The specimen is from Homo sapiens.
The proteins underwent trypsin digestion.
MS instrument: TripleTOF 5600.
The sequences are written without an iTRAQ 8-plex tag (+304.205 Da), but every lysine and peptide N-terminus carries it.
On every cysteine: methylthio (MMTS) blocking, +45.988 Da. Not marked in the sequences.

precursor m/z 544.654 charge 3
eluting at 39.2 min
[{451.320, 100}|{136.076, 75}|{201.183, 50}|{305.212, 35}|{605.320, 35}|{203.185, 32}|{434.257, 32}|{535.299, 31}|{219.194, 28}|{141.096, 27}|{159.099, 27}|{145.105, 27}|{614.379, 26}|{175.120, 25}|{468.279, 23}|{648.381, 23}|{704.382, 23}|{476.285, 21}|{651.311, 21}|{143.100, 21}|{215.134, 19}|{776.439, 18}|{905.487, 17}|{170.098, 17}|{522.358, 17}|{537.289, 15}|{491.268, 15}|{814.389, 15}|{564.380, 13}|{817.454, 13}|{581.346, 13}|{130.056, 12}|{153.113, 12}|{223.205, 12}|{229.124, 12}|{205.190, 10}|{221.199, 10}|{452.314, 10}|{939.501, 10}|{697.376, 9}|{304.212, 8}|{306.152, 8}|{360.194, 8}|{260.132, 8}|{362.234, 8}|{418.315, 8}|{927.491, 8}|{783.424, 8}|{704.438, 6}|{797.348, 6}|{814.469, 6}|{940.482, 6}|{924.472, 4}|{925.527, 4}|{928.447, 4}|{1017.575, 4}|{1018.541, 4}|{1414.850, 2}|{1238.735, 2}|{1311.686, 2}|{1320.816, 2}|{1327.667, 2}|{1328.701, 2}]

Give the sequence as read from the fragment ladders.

Precursor: m/z 544.654; charge: 3+; neutral mass: 1630.940 Da.

Stepping through the b ions from the N-terminus, beginning from a proton (1.007):
b1 434.257: +433.250 = E with the terminal +304.21
b2 535.299: +101.042 = T
b3 648.381: +113.082 = L/I
b4 776.439: +128.058 = Q
b5 905.487: +129.048 = E
Delta mass, final b ion to full peptide (MH+ minus water): 708.45 = a gap, not read here

These singly charged ions give only part of the sequence: ETLQE(708.45 Da). Each L may be isoleucine.

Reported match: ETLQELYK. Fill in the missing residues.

- LYK(+304.21): calculated 708.448, observed 708.45
Its calculated mass is 1630.939 Da, and the precursor gives 1630.940.

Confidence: confident
Fragment annotation: y1 451.32, y2 614.38, b1 434.26, b2 535.30, b3 648.38, b4 776.44, b5 905.49, imm Y 136.08, whole tag 305.21